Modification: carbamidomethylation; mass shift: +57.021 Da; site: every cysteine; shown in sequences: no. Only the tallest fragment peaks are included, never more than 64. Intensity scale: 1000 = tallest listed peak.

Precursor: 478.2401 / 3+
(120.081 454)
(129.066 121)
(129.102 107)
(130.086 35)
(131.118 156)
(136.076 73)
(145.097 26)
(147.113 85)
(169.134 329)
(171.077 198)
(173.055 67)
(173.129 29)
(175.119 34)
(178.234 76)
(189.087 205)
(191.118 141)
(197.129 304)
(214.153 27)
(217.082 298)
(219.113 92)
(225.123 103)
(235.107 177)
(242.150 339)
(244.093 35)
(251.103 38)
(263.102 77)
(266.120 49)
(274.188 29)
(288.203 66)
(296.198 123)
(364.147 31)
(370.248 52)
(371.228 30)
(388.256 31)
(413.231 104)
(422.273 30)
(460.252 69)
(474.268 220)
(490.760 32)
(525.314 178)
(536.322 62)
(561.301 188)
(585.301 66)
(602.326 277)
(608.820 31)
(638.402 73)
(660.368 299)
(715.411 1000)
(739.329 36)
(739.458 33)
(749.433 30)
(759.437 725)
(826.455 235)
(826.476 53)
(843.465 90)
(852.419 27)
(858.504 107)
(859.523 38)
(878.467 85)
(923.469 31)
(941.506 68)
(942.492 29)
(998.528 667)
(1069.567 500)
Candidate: TDFAGDSTLHQLK
Confidence: high
Elemental formula: C62H97N17O22
Calculated mass: 1431.6994 Da
Error: -0.7 ppm
Explained intensity: 31%
Cleavages seen: 9 of 12
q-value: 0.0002
Protein match: Germinal-center associated nuclear protein (LOC113504449, A0A7E5WP52)
Residues: 338-350
Taxon: Trichoplusia ni
Observed mass: 1431.698 Da
Residues whose order the peaks leave open: T1-D2, S7-T8, Q11-L12
Peak identities: imm F 120.081, y1-H2O 129.102, y1-NH3 130.086, y1 147.113, a2 189.087, b2 217.082, AGD internal 244.093, b3 364.147, y3-H2O 370.248, y3-NH3 371.228, y3 388.256, y9-H2O 2+ 490.760, y4 525.314, y11 2+ 608.820, y5 638.402, y7 826.476, y8 941.506, y9 998.528, y10 1069.567

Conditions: The study's record names Spodoptera frugiperda and Trichoplusia ni. Recorded for this sample: strain: High Five; material: cells; extract: tryptic peptides, high pH reversed-phase prefractionated; method: MaxQuant Andromeda peak list, HCD FTMS. Proteolytic enzyme: trypsin. Charge deconvolution was applied to those fragments whose charge was readable.